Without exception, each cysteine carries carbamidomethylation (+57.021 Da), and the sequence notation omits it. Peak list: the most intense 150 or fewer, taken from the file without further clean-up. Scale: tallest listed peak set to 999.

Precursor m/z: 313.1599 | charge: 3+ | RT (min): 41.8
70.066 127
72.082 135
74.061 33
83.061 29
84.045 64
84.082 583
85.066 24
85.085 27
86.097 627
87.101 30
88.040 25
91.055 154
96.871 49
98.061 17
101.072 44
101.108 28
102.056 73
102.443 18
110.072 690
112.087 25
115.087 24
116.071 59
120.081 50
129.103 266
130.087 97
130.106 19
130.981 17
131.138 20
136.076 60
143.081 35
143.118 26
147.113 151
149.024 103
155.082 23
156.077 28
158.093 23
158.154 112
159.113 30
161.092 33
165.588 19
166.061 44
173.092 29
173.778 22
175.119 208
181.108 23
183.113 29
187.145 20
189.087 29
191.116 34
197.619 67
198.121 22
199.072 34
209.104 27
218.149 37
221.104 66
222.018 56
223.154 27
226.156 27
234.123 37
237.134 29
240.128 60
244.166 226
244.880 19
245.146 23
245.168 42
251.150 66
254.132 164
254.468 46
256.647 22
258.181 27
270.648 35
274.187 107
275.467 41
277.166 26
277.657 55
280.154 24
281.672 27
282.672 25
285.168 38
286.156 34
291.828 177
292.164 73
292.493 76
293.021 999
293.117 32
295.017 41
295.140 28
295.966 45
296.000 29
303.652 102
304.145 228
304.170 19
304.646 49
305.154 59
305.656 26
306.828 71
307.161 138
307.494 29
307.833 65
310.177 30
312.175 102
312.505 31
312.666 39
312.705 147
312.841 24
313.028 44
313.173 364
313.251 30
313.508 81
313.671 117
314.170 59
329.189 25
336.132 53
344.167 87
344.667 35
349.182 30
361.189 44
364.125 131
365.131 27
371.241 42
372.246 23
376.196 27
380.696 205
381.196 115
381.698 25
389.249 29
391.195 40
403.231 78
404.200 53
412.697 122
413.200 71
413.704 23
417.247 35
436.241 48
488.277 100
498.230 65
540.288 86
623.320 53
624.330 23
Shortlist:
- LHM(ox)HEVR (0.99)
Chemical formula: C39H64N14O11S | Matched intensity: 31% | Cleavages seen: 6 of 6 | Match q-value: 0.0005 | Protein: Clustered mitochondria protein 1 (CLU1, Q03690) | Taxon: Saccharomyces cerevisiae | Observed mass: 936.458 Da | Stretches of unproven order: none
Fragment assignments:
  175.119 y(1) +R
  274.187 y(2) +V
  403.231 y(3) +E
  540.288 y(4) +H
  270.648 y(4)(2+)
  344.167 y(5)(2+) +M(ox)
  412.697 y(6)(2+) +H
  275.467 y(6)(3+)
  251.150 b(2) +LH
  158.093 y(1)-NH3
  380.696 y(6)-CH4SO(2+)
  223.154 a(2)
  291.828 precursor-CH4SO(3+)
  307.161 precursor-H2O(3+)
  72.082 imm V
  84.045 imm E-H2O
  86.097 imm L/I
  102.056 imm E
  110.072 imm H
  112.087 imm R-NH3
  87.101 imm L/I+i
  292.164 precursor-CH4SO(3+)+i
  307.494 precursor-H2O(3+)+i
  344.667 y(5)(2+)+i
  381.196 y(6)-CH4SO(2+)+i
  381.698 y(6)-CH4SO(2+)+2i
  413.200 y(6)(2+)+i
  413.704 y(6)(2+)+2i

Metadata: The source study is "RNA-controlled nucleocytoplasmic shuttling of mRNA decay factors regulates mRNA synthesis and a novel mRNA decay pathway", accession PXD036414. Organism: Saccharomyces cerevisiae. FLAG-tagged Xrn1 interactome affinity purified from yeast, separated by SDS-PAGE, in-gel trypsin digestion, LC-MS/MS on Q Exactive. Sample conditions: treatment: anti-FLAG pull-down (bait Xrn1-FLAG); extract: SDS-PAGE in-gel tryptic digest. Digestion was done with trypsin. Instrument used: Q Exactive. Fragmentation used: HCD.